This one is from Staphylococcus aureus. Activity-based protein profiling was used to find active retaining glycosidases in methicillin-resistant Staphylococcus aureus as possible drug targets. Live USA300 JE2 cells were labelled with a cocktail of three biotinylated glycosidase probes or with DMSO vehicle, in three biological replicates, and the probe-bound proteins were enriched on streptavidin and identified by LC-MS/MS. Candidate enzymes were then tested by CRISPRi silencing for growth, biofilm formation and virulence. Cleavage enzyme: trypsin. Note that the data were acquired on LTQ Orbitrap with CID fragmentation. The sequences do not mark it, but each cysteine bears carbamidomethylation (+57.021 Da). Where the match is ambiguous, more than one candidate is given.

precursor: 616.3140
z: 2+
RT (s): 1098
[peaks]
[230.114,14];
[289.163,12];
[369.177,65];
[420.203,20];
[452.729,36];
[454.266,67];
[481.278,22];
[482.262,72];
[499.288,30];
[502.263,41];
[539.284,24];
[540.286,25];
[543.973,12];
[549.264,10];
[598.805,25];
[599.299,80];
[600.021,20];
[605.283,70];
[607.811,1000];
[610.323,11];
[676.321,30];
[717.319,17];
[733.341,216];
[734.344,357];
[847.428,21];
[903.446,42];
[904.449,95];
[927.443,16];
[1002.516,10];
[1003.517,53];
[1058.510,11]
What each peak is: 733.341 = y7, 482.262 = b5-NH3, 605.283 = y5, 369.177 = b4-NH3, 903.446 = y9, 499.288 = b5, 676.321 = y6, 539.284 = b6-NH3, 481.278 = b5-H2O, 420.203 = y3, 230.114 = b2, 289.163 = y2, 610.323 = b7-NH3, 1002.516 = y10
Proposed peptide: QTVGIGAGQMNR
Confidence: secure
Modified residues: none
Elemental formula: C49H86N18O17S
Theoretical neutral mass: 1230.6139 Da
Explained intensity: 25%
From protein: Bifunctional purine biosynthesis protein PurH (purH, P67543)
Order not fixed by the main ion series: Q1-T2, G4-I5, G8-Q9, N11-R12